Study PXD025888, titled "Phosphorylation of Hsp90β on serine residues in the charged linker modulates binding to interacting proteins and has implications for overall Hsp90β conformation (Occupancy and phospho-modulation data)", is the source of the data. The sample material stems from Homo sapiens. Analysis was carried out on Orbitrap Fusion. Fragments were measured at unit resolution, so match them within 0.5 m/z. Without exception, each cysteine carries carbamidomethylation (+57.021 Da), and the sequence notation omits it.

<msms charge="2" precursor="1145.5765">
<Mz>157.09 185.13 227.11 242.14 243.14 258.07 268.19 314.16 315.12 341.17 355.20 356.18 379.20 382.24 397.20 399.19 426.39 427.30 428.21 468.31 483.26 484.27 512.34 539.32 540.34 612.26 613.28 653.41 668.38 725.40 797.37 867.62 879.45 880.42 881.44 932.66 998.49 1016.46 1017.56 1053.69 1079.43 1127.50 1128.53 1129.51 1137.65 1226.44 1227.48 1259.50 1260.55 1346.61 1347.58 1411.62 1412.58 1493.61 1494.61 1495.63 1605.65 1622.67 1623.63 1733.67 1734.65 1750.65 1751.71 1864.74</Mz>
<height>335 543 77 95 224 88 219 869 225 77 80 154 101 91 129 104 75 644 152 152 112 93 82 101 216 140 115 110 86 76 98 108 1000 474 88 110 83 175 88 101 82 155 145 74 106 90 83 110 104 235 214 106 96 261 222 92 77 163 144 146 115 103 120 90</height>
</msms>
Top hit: AIELLQEFSDQHPENAAEIK[+8.0142], secure, 99%
Modified residues: a heavy SILAC label on K20
Theoretical neutral mass: 2289.1368 Da
Precursor mass error: +0.7 ppm
From protein: Signal recognition particle subunit SRP72 (SRP72, O76094)
Species: Homo sapiens
Neutral mass: 2289.138 Da
Order not shown by the fragments: A1-I2, D10-Q11, P13-E14, I19-K20
Ion assignments: y2 = 268.19; y3 = 397.20; y4 = 468.31; y5 = 539.32; y6 = 653.41; y8 = 879.45; y9 = 1016.46; y11 = 1259.50; y12 = 1346.61; y13 = 1493.61; y14 = 1622.67; y15 = 1750.65; y16^2 = 932.66; y18^2 = 1053.69; b2 = 185.13; b3 = 314.16; b4 = 427.30; b5 = 540.34; b6 = 668.38; b7 = 797.37; b12 = 1411.62; y3-18 = 379.20; y9-18 = 998.49; y10-17 = 1127.50; y14-17 = 1605.65; a2 = 157.09; a4 = 399.19; a5 = 512.34; y15-17 or b15-18 = 1733.67; b4+i = 428.21; y8+i = 880.42; y9+i = 1017.56; y11+i = 1260.55; y12+i = 1347.58; b12+i = 1412.58; y13+i = 1494.61; y14+i = 1623.63